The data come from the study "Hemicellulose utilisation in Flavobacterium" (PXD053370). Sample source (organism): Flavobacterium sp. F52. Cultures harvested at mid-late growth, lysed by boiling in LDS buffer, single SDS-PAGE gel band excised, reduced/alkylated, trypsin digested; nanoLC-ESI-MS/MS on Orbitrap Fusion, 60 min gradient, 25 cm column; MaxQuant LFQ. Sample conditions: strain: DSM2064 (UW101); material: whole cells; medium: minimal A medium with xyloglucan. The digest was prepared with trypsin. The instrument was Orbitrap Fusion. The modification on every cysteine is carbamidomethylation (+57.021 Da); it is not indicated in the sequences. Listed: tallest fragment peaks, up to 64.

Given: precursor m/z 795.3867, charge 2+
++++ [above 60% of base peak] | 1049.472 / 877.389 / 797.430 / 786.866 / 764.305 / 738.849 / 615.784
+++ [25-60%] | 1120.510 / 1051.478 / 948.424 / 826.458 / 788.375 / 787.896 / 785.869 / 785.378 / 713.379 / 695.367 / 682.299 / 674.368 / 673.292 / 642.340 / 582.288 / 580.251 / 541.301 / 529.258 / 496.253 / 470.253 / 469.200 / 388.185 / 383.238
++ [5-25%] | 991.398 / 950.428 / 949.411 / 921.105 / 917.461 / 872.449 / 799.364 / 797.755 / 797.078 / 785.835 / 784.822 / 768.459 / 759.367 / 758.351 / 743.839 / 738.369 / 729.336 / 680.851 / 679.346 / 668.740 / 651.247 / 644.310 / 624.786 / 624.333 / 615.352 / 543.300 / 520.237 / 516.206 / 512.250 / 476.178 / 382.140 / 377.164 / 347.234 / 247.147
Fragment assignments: 520.24 y4, 764.31 y6 +ED, 877.39 y7 +I, 948.42 y8 +A, 1049.47 y9 +T, 1120.51 y10 +A, 624.79 y11++ +Q, 682.30 y12++ +D, 738.85 y13++ +I, 470.25 b4, 541.30 b5 +A, 642.34 b6 +T, 713.38 b7 +A, 826.46 b8 +I, 388.19 y3-NH3, 615.78 y11-H2O++, 673.29 y12-H2O++, 624.33 b6-H2O, 695.37 b7-H2O, 786.87 p-NH3++
Likeliest peptide: LIDQATAIEDDETR (firm, 99%)
Modifications: none | Chemical formula: C65H108N18O28 | Calculated monoisotopic mass: 1588.7580 Da | Precursor error: +0.5 ppm | Explained intensity: 49%